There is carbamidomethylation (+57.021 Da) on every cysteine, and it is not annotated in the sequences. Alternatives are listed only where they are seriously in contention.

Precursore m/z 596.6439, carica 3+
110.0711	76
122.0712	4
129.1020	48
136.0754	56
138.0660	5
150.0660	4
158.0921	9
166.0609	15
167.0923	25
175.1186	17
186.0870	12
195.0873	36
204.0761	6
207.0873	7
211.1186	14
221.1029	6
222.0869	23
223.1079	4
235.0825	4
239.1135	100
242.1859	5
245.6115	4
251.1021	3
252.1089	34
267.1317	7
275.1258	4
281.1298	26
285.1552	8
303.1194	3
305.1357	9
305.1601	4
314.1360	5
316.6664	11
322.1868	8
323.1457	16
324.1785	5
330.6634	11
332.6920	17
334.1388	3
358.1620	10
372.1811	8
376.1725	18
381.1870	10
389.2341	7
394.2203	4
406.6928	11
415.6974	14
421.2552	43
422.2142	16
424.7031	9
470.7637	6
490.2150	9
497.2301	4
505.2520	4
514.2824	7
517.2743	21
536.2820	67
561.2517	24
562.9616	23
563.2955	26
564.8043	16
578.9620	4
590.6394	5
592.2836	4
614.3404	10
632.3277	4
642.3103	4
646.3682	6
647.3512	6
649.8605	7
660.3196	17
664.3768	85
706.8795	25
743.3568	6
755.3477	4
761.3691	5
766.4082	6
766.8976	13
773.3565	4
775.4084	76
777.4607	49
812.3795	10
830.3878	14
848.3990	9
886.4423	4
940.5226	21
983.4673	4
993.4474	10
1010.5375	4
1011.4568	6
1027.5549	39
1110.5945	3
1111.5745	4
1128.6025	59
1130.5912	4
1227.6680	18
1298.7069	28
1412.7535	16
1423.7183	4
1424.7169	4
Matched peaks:
175.1186: y1+
322.1868: y2+
421.2552: y3+
536.2820: y4+
664.3768: y5+
332.6920: y5++
777.4607: y6+
389.2341: y6++
940.5226: y7+
470.7637: y7++
1027.5549: y8+
514.2824: y8++
1128.6025: y9+
564.8043: y9++
1227.6680: y10+
614.3404: y10++
1298.7069: y11+
649.8605: y11++
1412.7535: y12+
706.8795: y12++
775.4084: y13++
517.2743: y13+++
562.9616: y14+++
239.1135: b2+
376.1725: b3+
490.2150: b4+
245.6115: b4++
561.2517: b5+
281.1298: b5++
660.3196: b6+
330.6634: b6++
761.3691: b7+
381.1870: b7++
848.3990: b8+
424.7031: b8++
1011.4568: b9+
158.0921: y1-NH3+
305.1601: y2-NH3+
646.3682: y5-H2O+
647.3512: y5-NH3+
324.1785: y5-NH3++
1010.5375: y8-NH3+
1110.5945: y9-H2O+
1111.5745: y9-NH3+
766.4082: y13-H2O++
766.8976: y13-NH3++
221.1029: b2-H2O+
358.1620: b3-H2O+
642.3103: b6-H2O+
743.3568: b7-H2O+
372.1811: b7-H2O++
830.3878: b8-H2O+
415.6974: b8-H2O++
993.4474: b9-H2O+
497.2301: b9-H2O++
211.1186: a2+
632.3277: a6+
983.4673: a9+
590.6394: parent-H2O+++
186.0870: int. NA
223.1079: int. SY-CO
242.1859: int. LK
251.1021: int. SY
252.1089: int. HN
275.1258: int. HH
285.1552: int. NAV
323.1457: int. HNA
422.2142: int. HNAV
110.0711: imm H
136.0754: imm Y
563.2955: y14+++ iso1
Proposed sequence: THHNAVTSYLKDVFR (0.99)
Modified residues: none
Elemental formula: C80H122N24O23
Backbone bonds with an ion: 14 of 14
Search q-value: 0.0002
Protein: Glycinin G4 (GY4, P02858)
Location: 504-518
Precursor neutral mass: 1786.910 Da
Residues the ladder does not order: none

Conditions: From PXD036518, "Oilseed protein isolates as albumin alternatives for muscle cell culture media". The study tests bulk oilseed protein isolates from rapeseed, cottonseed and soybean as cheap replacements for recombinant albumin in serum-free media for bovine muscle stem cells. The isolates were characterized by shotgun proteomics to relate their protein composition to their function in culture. Experimental condition: organism: Glycine max; material: soybean protein isolate; extract: alkaline extraction, acid precipitation, soluble at pH 7.2, ultrafiltration 3 kDa. Enzymatic digestion was performed using trypsin. MS2 spectra: HCD, acquired on Orbitrap Exploris 480.